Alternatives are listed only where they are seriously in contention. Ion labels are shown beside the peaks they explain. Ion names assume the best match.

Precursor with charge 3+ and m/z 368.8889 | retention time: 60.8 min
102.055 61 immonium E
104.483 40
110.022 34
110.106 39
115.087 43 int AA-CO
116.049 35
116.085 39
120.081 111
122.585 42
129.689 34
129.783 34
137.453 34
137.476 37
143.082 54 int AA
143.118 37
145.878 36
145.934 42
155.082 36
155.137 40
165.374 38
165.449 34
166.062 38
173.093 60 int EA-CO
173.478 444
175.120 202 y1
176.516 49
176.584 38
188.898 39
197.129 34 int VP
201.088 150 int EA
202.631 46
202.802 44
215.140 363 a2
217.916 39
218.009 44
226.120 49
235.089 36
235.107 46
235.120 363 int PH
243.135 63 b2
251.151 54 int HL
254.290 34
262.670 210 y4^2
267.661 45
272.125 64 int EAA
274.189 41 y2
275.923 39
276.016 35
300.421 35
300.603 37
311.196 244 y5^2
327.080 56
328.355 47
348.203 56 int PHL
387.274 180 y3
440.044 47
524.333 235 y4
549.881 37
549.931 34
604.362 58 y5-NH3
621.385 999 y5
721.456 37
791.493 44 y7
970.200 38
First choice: LEAAVPHLVR
Est. probability: 99%
Modifications: none; Theoretical neutral mass: 1103.6451 Da; Mass error: -0.2 ppm; Protein match: PBS lyase HEAT domain protein repeat-containing protein (DVU_2077, Q72AC0); Location: 31-40

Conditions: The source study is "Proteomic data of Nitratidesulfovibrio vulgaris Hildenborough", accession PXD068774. Species sampled: Nitratidesulfovibrio vulgaris str. Hildenborough. Conditions of this sample: strain: Hildenborough DSM 644; material: whole cell pellet; treatment: no sulfamethoxazole; dose: 0 µM; medium: hydrogen, acetate, sulfate; time: day 31, late stationary phase; extract: tryptic digest of crude extract. Enzyme: trypsin. Instrument used: Orbitrap Fusion. Fragmentation used: HCD.